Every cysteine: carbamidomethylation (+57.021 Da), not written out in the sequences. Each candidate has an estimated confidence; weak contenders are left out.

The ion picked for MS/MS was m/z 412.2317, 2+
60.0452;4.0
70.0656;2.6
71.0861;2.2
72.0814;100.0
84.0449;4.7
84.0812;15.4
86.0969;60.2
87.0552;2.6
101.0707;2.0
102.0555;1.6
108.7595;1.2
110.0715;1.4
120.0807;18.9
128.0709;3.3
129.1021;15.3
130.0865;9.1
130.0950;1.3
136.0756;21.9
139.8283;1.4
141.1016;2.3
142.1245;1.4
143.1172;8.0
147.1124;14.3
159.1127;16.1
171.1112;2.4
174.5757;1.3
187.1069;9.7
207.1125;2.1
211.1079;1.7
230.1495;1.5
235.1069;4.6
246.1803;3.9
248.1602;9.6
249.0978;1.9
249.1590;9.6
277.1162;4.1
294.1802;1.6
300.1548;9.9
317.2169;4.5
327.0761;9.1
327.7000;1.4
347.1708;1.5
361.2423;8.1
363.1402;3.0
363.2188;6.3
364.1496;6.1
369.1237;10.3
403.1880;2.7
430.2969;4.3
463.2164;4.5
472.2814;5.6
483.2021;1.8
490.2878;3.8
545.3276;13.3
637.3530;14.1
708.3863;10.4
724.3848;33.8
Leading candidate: VSFELTK - near certain
Calculated monoisotopic mass: 822.4487 Da
Share of listed intensity explained: 70%
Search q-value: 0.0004
Measured neutral mass: 822.449 Da
Order not fixed by the main ion series: none
Interpreted peaks: 60.0452 = immonium S; 72.0814 = immonium V; 84.0449 = immonium E-H2O; 84.0812 = immonium K-NH3; 86.0969 = immonium L/I; 102.0555 = immonium E; 120.0807 = immonium F; 129.1021 = y1-H2O; 130.0865 = y1-NH3; 147.1124 = y1; 159.1127 = a2; 187.1069 = b2; 207.1125 = int(SF-CO); 230.1495 = y2-H2O; 235.1069 = int(SF); 248.1602 = y2; 277.1162 = int(FE); 361.2423 = y3; 364.1496 = int(SFE); 463.2164 = b4; 490.2878 = y4; 637.3530 = y5; 724.3848 = y6

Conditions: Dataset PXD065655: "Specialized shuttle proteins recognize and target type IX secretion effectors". Sample from Flavobacterium johnsoniae. Experimental condition: strain: CJ1827 (streptomycin-resistant derivative of ATCC 17061); material: cell lysate; medium: Casitone Yeast Extract (CYE); extract: anti-GFP co-immunoprecipitation after DSSO cross-linking. Digestion of the proteins employed trypsin. The experiment used Q Exactive Plus as its mass spectrometer. Fragments with a clear isotope pattern were recalculated as singly charged ions.